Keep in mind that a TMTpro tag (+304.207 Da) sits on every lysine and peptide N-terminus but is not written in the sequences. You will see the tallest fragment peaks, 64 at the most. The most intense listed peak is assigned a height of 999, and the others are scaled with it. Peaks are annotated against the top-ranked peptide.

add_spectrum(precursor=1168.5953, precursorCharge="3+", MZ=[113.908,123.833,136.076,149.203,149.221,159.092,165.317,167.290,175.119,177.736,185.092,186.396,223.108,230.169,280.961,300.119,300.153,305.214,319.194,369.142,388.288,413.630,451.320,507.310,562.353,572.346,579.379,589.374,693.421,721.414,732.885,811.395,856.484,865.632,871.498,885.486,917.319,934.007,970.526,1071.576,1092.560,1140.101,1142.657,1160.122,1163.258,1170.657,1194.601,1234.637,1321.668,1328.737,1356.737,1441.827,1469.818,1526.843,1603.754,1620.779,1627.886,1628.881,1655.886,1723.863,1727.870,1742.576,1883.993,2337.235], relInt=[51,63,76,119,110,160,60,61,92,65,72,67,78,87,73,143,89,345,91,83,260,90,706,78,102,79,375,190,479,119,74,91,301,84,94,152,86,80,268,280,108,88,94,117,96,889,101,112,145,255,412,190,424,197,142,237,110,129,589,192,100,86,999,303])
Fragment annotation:
1883.993 → b14
1170.657 → b8
451.320 → y1
1655.886 → b12
693.421 → y3
1469.818 → b10
1356.737 → b9
579.379 → y2
305.214 → intact tag
856.484 → y4
1071.576 → y6
970.526 → y5
1328.737 → a9
1620.779 → y11
1526.843 → b11
1441.827 → a10
589.374 → b2
159.092 → imm. W
1321.668 → y8
300.119 → DPS internal
1603.754 → y11-NH3
1628.881 → a12+i
1234.637 → y7
1627.886 → a12
562.353 → y2-NH3
1142.657 → a8
300.153 → GLE internal
572.346 → b2-NH3
136.076 → imm. Y
185.092 → PS internal
Leading candidate: QRPGQGLEWIGEIDPSDSYTNYNQK
Posterior probability: 0.99
Formula: C142[13C]14H237N37[15N]4O50
Share of listed intensity explained: 71%
Bonds covered: 15 of 24
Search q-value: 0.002

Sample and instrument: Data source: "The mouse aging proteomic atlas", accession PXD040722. The material is from Mus musculus. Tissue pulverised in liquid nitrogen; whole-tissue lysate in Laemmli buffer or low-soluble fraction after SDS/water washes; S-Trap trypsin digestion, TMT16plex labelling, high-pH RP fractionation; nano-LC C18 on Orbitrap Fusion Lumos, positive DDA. Experimental condition: strain: C57BL/6J; genotype: wild type; mixed in run: ages 6, 15, 24 and 30 months. The digest was prepared with trypsin. Analysis was carried out on Orbitrap Fusion Lumos.